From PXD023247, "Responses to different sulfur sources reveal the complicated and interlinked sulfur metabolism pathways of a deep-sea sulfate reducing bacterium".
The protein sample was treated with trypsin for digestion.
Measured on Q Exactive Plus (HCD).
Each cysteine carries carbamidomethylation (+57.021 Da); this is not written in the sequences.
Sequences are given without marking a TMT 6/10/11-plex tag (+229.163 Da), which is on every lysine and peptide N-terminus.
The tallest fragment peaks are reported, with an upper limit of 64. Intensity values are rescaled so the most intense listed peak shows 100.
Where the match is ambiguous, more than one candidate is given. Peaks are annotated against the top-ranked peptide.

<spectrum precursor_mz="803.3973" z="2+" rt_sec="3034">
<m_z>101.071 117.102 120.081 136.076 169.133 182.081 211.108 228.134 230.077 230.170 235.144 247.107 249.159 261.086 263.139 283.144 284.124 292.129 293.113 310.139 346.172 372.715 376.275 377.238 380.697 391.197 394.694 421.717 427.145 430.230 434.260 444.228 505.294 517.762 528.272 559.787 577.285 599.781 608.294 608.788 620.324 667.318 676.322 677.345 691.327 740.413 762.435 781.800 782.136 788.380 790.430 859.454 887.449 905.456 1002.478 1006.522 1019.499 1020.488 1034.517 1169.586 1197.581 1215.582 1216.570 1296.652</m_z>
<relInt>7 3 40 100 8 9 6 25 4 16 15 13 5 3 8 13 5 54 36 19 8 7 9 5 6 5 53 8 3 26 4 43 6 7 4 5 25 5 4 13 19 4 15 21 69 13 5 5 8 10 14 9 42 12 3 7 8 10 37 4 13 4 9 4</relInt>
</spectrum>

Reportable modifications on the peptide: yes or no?
None.

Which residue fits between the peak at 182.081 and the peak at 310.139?
The match is glutamine (Q): gap 128.058, residue mass 128.059.

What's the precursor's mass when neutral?
First m/z − 1.00728, then × 2: 1604.780 Da.

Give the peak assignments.
182.081 (y1+); 310.139 (y2+); 577.285 (b3+); 691.327 (b4+); 788.380 (b5+); 887.449 (b6+); 1034.517 (b7+); 1197.581 (b8+); 1296.652 (b9+); 292.129 (y2-H2O+); 293.113 (y2-NH3+); 391.197 (y3-H2O+); 434.260 (a2+); 859.454 (a6+); 1006.522 (a7+); 1169.586 (a8+); 228.134 (internal-VQ); 230.077 (internal-DN); 235.144 (internal-YV-CO); 263.139 (internal-YV); 101.071 (immonium Q); 120.081 (immonium F); 136.076 (immonium Y); 230.170 (intact tag)

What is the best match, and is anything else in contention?
TMDNPVFYVQY - 0.99